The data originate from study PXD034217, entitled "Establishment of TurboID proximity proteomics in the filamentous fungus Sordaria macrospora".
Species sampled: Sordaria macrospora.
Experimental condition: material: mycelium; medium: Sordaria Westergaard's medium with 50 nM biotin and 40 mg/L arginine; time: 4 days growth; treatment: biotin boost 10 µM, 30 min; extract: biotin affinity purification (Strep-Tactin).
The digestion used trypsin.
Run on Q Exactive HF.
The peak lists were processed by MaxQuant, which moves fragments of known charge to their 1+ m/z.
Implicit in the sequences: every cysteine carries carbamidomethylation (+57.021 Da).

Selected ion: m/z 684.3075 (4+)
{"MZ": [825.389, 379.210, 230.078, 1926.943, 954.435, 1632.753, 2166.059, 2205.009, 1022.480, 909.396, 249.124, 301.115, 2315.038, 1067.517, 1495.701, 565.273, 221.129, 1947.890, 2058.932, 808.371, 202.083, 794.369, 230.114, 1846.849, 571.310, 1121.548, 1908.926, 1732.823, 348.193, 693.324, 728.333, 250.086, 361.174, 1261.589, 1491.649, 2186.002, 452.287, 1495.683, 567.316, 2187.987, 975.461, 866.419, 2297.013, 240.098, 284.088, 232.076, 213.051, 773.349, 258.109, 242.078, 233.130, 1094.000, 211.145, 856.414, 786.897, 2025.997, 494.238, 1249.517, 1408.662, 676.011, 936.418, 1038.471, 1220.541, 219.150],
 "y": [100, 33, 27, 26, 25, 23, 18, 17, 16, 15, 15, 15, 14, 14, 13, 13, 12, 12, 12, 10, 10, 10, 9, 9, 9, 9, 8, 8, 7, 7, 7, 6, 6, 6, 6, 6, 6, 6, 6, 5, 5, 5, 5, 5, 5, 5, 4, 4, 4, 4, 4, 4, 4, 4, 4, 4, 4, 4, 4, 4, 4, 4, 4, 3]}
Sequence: NDATQEQTDVHSFGHLEPYADGFR (0.99)
Modified residues: none | Theoretical neutral mass: 2733.2055 Da | Bonds covered: 18 of 23 | Protein: Catalase-peroxidase (katG, A0A8S8ZXI8) | Residues: 536-559
Fragment annotation:
379.210 y3
494.238 y4
565.273 y5
728.333 y6
825.389 y7
954.435 y8
1067.517 y9
1261.589 y11
1408.662 y12
1495.701 y13
1632.753 y14
866.419 y15²⁺
1846.849 y16
1947.890 y17
1038.471 y18²⁺
2205.009 y19
230.078 b2
301.115 b3
808.371 y7-NH3
936.418 y8-H2O
2058.932 y18-NH3
2187.987 y19-NH3
1094.000 y19-H2O²⁺
2315.038 y20-H2O
213.051 b2-NH3
284.088 b3-NH3
202.083 a2
230.114 TQ internal
240.098 QE-H2O internal
258.109 QE internal